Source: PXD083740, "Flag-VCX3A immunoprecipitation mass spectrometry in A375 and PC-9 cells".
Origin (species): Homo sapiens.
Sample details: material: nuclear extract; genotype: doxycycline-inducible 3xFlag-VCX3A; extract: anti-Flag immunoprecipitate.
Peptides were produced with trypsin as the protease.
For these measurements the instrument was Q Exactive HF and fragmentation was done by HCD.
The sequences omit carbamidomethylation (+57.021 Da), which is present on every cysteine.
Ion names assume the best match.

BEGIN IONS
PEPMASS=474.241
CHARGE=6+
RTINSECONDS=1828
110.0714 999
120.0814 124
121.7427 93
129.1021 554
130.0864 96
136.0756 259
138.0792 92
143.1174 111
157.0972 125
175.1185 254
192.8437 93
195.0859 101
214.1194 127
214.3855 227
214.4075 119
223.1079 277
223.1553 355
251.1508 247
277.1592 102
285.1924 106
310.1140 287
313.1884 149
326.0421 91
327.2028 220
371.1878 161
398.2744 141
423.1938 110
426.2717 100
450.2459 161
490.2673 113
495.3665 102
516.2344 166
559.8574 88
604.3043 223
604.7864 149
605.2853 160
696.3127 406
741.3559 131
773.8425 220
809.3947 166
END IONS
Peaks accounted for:
175.1185 → y1
490.2673 → y4
604.3043 → y5
741.3559 → y6
371.1878 → y6(2+)
604.7864 → y10(2+)
773.8425 → y14(2+)
516.2344 → y14(3+)
327.2028 → b4
426.2717 → b5
143.1174 → a2
398.2744 → a5
214.1194 → int GVG
310.1140 → int DGH
313.1884 → int GVGV
110.0714 → imm H
136.0756 → imm Y
605.2853 → y10(2+) iso1
Top candidate: IGVGVIDGHIYAVGGSHGCIHHNSVER (90%)
Modified residues: only the fixed ones
Elemental formula: C122H190N40O37S
Calculated monoisotopic mass: 2839.3936 Da
Intensity explained: 51%
Observed mass: 2839.402 Da
Residues whose order the peaks leave open: I1-G4, I6-V13, G14-H17, G18-H21, S24-E26